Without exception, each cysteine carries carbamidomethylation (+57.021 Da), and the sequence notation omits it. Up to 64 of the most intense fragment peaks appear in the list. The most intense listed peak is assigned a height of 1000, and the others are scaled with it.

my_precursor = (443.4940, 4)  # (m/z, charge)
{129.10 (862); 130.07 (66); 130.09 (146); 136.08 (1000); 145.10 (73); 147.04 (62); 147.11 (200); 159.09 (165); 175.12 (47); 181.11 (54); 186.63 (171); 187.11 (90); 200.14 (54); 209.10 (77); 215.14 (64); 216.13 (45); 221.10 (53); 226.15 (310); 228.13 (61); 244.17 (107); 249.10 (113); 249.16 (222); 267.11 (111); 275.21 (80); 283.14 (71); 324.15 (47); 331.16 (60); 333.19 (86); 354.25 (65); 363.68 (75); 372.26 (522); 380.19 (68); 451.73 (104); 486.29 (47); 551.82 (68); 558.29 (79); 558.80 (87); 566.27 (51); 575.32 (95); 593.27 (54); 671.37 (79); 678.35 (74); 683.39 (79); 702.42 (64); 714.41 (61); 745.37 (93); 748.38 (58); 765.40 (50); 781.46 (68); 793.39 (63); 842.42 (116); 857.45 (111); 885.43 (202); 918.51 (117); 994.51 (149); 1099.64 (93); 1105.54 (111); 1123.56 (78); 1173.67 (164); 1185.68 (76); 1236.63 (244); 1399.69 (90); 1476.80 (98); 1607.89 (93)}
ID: YLEHWLNLSKDPKK - secure
Mods: none; Elemental formula: C83H127N21O22; Calculated monoisotopic mass: 1769.9465 Da; Precursor mass error: +0.2 ppm; Matched intensity: 50%; Protein match: phosphoenolpyruvate carboxykinase (GTP) (NEMVEDRAFT_v1g166166, A7S416); Residues: 485-498; Species: Nematostella vectensis; Precursor neutral mass: 1769.947 Da
Assignments: 147.11 [y1] | 275.21 [y2] | 372.26 [y3] | 186.63 [y3 2+] | 702.42 [y6] | 683.39 [y11 2+] | 1607.89 [y13] | 842.42 [b6] | 1399.69 [b11] | 129.10 [y1-H2O] | 130.09 [y1-NH3] | 354.25 [y3-H2O] | 1476.80 [y12-H2O] | 249.16 [a2] | 331.16 [internal SKD] | 380.19 [internal LEH] | 566.27 [internal LEHW] | 136.08 [imm. Y] | 159.09 [imm. W]

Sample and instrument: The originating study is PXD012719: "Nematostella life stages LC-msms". Source organism: Nematostella vectensis. The digest was prepared with trypsin. Spectra were acquired on Q Exactive. Peaks come from MaxQuant's processed lists, in which most multiply charged fragments are given as 1+.